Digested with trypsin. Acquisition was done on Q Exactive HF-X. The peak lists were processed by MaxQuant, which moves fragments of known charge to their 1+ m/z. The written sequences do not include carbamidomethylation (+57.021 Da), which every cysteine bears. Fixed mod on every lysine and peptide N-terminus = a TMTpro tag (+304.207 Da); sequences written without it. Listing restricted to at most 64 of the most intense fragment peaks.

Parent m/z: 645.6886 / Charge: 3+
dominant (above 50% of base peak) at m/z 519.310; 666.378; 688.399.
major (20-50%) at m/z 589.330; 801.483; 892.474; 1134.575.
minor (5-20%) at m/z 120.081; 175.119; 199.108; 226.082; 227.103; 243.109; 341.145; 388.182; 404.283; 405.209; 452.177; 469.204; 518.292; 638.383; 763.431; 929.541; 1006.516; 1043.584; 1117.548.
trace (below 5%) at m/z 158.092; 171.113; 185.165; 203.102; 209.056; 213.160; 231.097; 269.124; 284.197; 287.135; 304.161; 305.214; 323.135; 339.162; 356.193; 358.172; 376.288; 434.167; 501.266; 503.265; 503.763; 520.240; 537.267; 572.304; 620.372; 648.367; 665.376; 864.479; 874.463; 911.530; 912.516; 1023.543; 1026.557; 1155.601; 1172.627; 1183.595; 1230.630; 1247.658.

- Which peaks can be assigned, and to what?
  imm F at 120.081, y1-NH3 at 158.092, VA internal at 171.113, y1 at 175.119, LV-CO internal at 185.165, PE-CO internal at 199.108, TE-CO internal at 203.102, LV internal at 213.160, PE internal at 227.103, TE internal at 231.097, NQ internal at 243.109, LVA internal at 284.197, y2-NH3 at 287.135, y2 at 304.161, tag ion at 305.214, PEN-H2O internal at 323.135, PEN internal at 341.145, NQL internal at 356.193, a1 at 376.288, y3-NH3 at 388.182, b1 at 404.283, y3 at 405.209, PENQ internal at 469.204, y4-NH3 at 501.266, y4 at 518.292, b2 at 519.310, y5-NH3 at 572.304, y5 at 589.330, a3 at 638.383, b3-H2O at 648.367, b3 at 666.378, y6 at 688.399, b4 at 763.431, y7 at 801.483, a5 at 864.479, b5-H2O at 874.463, b5 at 892.474, y8-H2O at 911.530, y8-NH3 at 912.516, y8 at 929.541, b6 at 1006.516, y9-NH3 at 1026.557, y9 at 1043.584, b7-NH3 at 1117.548, b7 at 1134.575, y10-NH3 at 1155.601, y10 at 1172.627, b8-NH3 at 1230.630, b8 at 1247.658

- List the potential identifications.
  VDFPENQLVALTER (secure, 99%)

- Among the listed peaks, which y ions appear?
  y1, y2, y3, y4, y5, y6, y7, y8, y9 and y10.

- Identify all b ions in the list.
  b1, b2, b3, b4, b5, b6, b7 and b8.

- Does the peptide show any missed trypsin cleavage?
  No.

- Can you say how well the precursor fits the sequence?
  The expected m/z is 645.6884, making the error +0.3 ppm.